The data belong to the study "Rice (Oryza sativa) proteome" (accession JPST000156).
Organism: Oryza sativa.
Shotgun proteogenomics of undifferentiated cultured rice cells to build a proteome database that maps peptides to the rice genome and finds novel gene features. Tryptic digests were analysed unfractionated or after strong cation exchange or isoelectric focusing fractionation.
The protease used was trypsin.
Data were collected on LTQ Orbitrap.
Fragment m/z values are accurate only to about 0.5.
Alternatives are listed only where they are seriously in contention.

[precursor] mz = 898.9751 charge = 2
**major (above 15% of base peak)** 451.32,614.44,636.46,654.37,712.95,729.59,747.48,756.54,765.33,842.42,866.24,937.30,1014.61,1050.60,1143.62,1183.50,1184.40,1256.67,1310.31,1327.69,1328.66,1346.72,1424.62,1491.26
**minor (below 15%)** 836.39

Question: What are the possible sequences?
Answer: ATLSPALETALDYYLR (prob. 99%)

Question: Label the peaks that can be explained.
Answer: {"451.32": "y3", "614.44": "y4", "842.42": "y6", "1014.61": "y8", "1143.62": "y9", "1256.67": "y10", "1327.69": "y11", "1424.62": "y12", "712.95": "y12 2+", "756.54": "y13 2+", "654.37": "b7", "1183.50": "b12", "1346.72": "b13", "747.48": "y13-H2O 2+", "636.46": "b7-H2O", "1050.60": "b11-H2O", "1184.40": "b12 M+1"}

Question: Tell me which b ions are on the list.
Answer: b7, b12 and b13.

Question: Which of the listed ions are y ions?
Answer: y3, y4, y6, y8, y9, y10, y11, y12 and y13.

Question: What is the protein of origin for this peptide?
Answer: Proteasome activator subunit 4-like (OJ1217_C01.10, Q5Z876), residues 646 to 661 (other genes whose proteins hold it: 2).

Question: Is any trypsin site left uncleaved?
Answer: No missed sites.